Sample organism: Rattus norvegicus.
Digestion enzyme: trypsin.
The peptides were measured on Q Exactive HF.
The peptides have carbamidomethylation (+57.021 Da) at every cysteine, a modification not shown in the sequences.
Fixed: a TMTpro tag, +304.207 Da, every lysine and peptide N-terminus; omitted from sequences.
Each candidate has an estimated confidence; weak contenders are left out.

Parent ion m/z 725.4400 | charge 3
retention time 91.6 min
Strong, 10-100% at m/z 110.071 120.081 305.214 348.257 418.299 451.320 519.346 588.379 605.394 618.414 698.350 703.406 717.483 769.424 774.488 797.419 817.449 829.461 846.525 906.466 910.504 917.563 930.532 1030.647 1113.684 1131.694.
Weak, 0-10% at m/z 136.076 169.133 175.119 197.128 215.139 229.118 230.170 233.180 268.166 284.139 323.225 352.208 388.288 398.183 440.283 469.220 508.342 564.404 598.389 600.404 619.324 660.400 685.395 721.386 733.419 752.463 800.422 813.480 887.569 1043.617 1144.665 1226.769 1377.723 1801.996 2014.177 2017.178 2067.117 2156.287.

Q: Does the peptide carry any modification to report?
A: Yes, the peptide bears deamidation on N12.

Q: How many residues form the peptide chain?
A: 14 residues.

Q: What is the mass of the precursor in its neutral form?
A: Applying (m/z − 1.00728) × 3 yields 2173.298 Da.

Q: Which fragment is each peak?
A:
ion	m/z
imm. H	110.07
internal-LT-H2O	197.13
internal-LT	215.14
internal-VE	229.12
whole tag	305.21
y3^2+	352.21
b1	418.30
y1	451.32
b2	519.35
y2	588.38
b3-H2O	600.40
b3	618.41
y3-H2O	685.40
y3	703.41
b4	717.48
y4-NH3	800.42
y4	817.45
b5	846.53
b6	917.56
y5	930.53
b7	1030.65
y6	1043.62
b8-H2O	1113.68
b8	1131.69
y7	1144.67
b9-H2O	1226.77

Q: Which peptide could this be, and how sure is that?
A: ITVVEALTLLNN(+0.98)HK
Confidence: very strong, 99%
Other contenders: nothing close

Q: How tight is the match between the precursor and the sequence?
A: The mass error is +0.7 ppm, as the calculated m/z is 725.4395.

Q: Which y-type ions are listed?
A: y1, y2, y3, y4, y5, y6 and y7.

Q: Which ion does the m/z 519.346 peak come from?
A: The ion b2 gives the peak at m/z 519.346; it corresponds to the first 2 residues (IT), charge 1+.

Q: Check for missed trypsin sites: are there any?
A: No missed sites.